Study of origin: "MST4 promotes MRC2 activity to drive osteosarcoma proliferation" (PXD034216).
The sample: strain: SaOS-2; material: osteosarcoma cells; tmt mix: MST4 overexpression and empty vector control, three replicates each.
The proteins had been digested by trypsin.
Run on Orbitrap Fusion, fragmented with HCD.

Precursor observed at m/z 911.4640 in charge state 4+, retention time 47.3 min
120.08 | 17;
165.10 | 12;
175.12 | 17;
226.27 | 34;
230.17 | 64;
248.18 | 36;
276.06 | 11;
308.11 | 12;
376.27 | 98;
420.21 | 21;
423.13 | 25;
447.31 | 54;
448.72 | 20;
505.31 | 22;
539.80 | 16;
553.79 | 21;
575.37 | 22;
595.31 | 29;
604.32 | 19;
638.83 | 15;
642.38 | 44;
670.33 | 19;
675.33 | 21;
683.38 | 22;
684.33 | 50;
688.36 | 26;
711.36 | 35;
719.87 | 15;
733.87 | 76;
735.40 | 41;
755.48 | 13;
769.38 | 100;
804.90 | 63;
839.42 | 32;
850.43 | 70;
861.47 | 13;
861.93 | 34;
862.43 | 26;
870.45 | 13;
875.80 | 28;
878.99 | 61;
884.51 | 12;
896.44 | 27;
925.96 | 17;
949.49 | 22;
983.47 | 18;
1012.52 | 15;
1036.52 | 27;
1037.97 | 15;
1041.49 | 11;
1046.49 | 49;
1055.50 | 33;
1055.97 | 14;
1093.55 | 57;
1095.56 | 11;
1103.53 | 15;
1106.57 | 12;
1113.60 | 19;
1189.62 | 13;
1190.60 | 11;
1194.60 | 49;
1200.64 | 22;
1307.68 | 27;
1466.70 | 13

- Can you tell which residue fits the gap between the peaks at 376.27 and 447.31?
  A gap of 71.04 fits alanine (A), residue mass 71.04.

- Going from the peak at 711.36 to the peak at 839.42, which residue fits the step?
  For a gap of 128.06, the match is glutamine (Q), with residue mass 128.06.

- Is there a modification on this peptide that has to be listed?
  Yes. To report: a TMT 6/10/11-plex tag on the N-terminus, carbamidomethylation on C11, carbamidomethylation on C28 and a TMT 6/10/11-plex tag on K31.

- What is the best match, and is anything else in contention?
  1. [+229.1629]-GTEGHQGPLTC[+57.0215]VAANQDGSLILTGSVDC[+57.0215]QAK[+229.1629] (99%)

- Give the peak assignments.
  y1 376.27
y2 447.31
y3 575.37
y4 735.40
y5 850.43
y6 949.49
y7 1036.52
y8 1093.55
y9 1194.60
y10 1307.68
b5 711.36
b6 839.42
b6 2+ 420.21
b7 896.44
b7 2+ 448.72
b9 1106.57
b9 2+ 553.79
b10 2+ 604.32
b11 2+ 684.33
b12 1466.70
b12 2+ 733.87
b13 2+ 769.38
b14 2+ 804.90
b15 2+ 861.93
b16 2+ 925.96
b17 2+ 983.47
b19 2+ 1055.50
b10-H2O 1189.62
b10-NH3 1190.60
b10-H2O 2+ 595.31
b11-H2O 2+ 675.33
b19-H2O 2+ 1046.49
b20-NH3 2+ 1103.53
int(DC[+57.0215]) 276.06
whole tag 230.17

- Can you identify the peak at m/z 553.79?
  Peak at m/z 553.79, assigned b9 2+: the first 9 residues (GTEGHQGPL), charge 2+.

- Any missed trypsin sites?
  No, none.

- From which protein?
  Angio-associated migratory cell protein (AAMP, Q13685), residues 255 to 285.

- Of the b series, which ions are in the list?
  b5, b6, b7, b9, b10, b11, b12, b13, b14, b15, b16, b17 and b19.